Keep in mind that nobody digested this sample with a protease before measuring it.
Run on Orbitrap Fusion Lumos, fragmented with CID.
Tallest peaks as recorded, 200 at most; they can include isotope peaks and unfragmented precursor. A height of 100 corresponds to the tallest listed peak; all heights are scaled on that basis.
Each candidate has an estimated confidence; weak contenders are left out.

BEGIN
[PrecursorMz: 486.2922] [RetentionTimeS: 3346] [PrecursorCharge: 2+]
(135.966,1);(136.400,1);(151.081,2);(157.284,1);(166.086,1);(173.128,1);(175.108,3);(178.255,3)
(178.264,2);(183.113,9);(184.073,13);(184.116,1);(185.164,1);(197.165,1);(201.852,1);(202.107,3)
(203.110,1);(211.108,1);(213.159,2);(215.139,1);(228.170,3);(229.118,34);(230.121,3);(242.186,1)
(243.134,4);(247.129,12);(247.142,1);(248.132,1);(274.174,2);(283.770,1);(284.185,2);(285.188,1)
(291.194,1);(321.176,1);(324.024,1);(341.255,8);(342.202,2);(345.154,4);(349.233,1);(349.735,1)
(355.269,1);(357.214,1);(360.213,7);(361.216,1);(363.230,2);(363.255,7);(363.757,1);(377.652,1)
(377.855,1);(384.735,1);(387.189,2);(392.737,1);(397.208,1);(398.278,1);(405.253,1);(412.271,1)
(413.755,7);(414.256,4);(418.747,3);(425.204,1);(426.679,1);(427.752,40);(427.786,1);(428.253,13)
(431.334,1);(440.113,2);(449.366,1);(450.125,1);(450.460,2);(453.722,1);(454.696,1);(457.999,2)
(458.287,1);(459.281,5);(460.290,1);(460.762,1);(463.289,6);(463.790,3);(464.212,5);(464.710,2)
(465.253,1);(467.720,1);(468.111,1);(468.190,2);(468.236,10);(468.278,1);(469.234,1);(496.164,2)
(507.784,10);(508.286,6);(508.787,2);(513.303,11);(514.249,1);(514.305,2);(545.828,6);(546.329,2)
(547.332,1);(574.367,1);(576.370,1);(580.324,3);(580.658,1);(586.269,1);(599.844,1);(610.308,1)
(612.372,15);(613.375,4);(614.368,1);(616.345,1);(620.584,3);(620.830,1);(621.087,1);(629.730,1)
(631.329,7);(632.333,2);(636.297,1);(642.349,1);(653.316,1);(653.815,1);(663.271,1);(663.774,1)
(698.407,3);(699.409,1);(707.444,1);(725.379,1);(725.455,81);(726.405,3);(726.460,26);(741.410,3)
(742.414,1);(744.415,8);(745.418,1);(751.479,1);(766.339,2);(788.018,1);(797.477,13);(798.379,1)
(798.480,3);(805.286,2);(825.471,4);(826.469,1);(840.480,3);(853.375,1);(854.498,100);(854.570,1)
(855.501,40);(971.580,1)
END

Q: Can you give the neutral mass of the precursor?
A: Neutral mass = 2 × (m/z − 1.00728) = 970.570 Da.

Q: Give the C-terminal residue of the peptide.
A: The residue is valine (V).

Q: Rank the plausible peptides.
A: KVLGDVIEV
Confidence: very strong, 99%
Close rivals: n/a

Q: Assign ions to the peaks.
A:
y2 +EV 247.129
y3 +I 360.213
y4 +V 459.281
y6 +GD 631.329
y7 +L 744.415
b2 +KV 228.170
b3 +L 341.255
b4 +G 398.278
b5 +D 513.303
b6 +V 612.372
b7 +I 725.455
b7^2+ 363.230
b8 +E 854.498
b8^2+ 427.752
y2-H2O 229.118
y3-H2O 342.202
y7-H2O 726.405
y8-H2O 825.471
b7-H2O 707.444
b8-H2O^2+ 418.747
precursor 971.580
int(VL-CO) 185.164
int(VL) 213.159
int(IE-CO) 215.139
int(IE) 243.134
y2-H2O iso1 230.121
y2 iso1 248.132
y3 iso1 361.216
b8^2+ iso1 428.253
b5 iso1 514.305
b6 iso1 613.375
y6 iso1 632.333
b7 iso1 726.460
y7 iso1 745.418
y8-H2O iso1 826.469
b8 iso1 855.501
Likely also present: KILEDVVGV/2 at m/z 486.29, with y2 175.108, b2 242.186, y3 274.174, b3 355.269, b6 698.407, b7 797.477